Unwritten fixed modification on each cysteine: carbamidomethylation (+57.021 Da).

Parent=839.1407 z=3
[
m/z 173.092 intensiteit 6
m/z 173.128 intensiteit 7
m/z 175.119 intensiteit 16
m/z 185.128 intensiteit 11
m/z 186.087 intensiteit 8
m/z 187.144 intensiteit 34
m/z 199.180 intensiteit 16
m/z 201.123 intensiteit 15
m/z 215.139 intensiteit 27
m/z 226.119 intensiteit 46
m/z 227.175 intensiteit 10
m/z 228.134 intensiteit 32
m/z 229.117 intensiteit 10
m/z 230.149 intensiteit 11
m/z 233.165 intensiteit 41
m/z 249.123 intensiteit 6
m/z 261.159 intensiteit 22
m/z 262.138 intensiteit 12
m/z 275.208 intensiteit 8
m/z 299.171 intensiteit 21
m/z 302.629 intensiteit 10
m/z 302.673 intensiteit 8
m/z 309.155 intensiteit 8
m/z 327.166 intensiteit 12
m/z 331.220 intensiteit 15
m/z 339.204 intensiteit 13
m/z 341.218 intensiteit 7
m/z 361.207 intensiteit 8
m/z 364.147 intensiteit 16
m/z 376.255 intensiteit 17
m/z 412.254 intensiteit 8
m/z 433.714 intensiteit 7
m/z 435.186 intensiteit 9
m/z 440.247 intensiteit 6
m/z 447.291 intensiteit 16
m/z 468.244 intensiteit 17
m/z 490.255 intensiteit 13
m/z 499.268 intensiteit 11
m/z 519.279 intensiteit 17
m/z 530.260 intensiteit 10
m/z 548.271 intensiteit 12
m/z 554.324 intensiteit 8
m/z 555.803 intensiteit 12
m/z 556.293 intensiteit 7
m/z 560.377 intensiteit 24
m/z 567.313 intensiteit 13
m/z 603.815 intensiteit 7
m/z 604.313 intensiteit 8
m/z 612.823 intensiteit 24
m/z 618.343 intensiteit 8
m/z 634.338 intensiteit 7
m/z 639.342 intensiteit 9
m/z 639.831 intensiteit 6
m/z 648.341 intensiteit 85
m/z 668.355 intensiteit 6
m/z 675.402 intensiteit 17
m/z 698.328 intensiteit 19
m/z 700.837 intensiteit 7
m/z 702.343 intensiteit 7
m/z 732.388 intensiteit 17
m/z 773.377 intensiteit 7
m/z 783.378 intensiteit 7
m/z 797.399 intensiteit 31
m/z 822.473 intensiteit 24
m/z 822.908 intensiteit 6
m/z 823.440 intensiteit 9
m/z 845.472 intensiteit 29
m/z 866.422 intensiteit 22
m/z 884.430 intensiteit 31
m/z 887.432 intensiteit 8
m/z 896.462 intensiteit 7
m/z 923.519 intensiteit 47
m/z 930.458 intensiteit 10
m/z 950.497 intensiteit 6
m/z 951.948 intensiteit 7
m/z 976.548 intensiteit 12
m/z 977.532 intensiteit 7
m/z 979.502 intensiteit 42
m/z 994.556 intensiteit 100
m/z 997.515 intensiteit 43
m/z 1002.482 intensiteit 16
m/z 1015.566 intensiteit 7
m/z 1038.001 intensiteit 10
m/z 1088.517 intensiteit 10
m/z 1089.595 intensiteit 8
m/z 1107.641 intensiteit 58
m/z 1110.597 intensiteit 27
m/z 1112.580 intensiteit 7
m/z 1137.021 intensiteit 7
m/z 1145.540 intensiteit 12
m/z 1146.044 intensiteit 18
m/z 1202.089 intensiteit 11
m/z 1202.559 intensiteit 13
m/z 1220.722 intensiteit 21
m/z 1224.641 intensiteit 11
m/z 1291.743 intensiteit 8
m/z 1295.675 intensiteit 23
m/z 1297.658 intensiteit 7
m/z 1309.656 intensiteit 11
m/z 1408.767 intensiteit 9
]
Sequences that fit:
  TLMSHQVSILNALIATFDLATKK [very high, 99%]
Modified residues: none
Formula: C113H191N29O33S
Error: +4.9 ppm
Intensity explained: 64%
Bonds covered: 17 of 22
Fragment matches:
994.56,y9
648.34,b12++
1107.64,y10
923.52,y8
997.52,b9
979.50,b9-H2O
187.14,a2
228.13,internal QV
797.40,b7
884.43,b8
1110.60,b10
215.14,b2
612.82,b11++
560.38,y5
822.47,y7
1295.68,b12
866.42,b8-H2O
299.17,internal LNA
1220.72,y11
698.33,b6
675.40,y6
376.26,y3
364.15,internal TFD
199.18,internal IL-CO
447.29,y4
201.12,internal SI
490.26,b9-H2O++
976.55,y9-H2O
555.80,b10++
185.13,internal AL
230.15,internal TK
1224.64,b11
229.12,internal DL
227.18,internal IL
639.34,b12-H2O++
1408.77,b13
435.19,internal ATFD
604.31,b11-NH3++
186.09,internal NA
275.21,y2
554.32,y10++
412.25,internal ILNA
173.13,internal SI-CO
341.22,internal ILN
603.82,b11-H2O++
1112.58,b21-NH3++
977.53,y9-NH3
433.71,b8-H2O++
249.12,internal TF
639.83,b12-NH3++
173.09,internal AT

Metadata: Sample: Echinococcus multilocularis. Recorded for this sample: material: metacestode vesicle tissue; method: nanoLC C18, Q Exactive, data-dependent label-free. Enzymatic digestion was performed using trypsin. Fragmentation = HCD.